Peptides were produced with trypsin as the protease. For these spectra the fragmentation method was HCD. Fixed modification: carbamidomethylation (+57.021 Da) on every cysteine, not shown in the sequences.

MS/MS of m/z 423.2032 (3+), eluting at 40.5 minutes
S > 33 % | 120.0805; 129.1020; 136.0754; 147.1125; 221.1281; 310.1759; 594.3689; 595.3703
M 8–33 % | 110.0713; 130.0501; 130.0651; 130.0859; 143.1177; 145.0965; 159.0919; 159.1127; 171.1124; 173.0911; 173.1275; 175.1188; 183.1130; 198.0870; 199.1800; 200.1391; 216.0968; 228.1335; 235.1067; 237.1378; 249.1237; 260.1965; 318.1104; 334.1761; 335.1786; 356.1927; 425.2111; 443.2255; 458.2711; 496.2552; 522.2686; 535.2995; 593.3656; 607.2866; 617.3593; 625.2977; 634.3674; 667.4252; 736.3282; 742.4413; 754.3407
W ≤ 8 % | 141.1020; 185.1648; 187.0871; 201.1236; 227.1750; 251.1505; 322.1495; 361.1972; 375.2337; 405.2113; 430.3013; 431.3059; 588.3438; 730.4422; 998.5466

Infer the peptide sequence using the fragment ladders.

The precursor m/z of 423.2032 at charge 3+ translates to a neutral mass of 1266.588 Da.

The y series is read from the C-terminus and starts from water plus a proton (19.018):
y1 147.1125: +128.0947 = K
y2 310.1759: +163.0634 = Y
y3 496.2552: +186.0793 = W
y4 625.2977: +129.0425 = E
y5 754.3407: +129.0430 = E
Mass difference, last y ion to MH+: 513.25 = a stretch of undetermined residues

Reading the b ions from the N-terminus, with a proton (1.007) as the start:
b2 228.1335: +227.1262 = perhaps A + R, or L/I + N, or Q + V (order unknown)
b3 356.1927: +128.0592 = Q
b4 443.2255: +87.0328 = S

Between the cleavages of b 443.2255 and y 754.3407, by the precursor mass: 71.04 = A

These steps get as far as [gap 227.1262]QSAEEWYK, leaving the gaps open.

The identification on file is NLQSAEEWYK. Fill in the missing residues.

227.1262 Da is NL, whose residues add up to 227.127.
The whole peptide comes to 1266.588 Da, against 1266.588 measured.

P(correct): 99%
Interpreted peaks:
| m/z | ion |
|---|---|
| 147.1125 | y1 |
| 310.1759 | y2 |
| 496.2552 | y3 |
| 625.2977 | y4 |
| 754.3407 | y5 |
| 228.1335 | b2 |
| 356.1927 | b3 |
| 443.2255 | b4 |
| 129.1020 | y1-H2O |
| 130.0859 | y1-NH3 |
| 607.2866 | y4-H2O |
| 736.3282 | y5-H2O |
| 425.2111 | b4-H2O |
| 200.1391 | a2 |
| 136.0754 | Imm-Y |
| 159.0919 | Imm-W |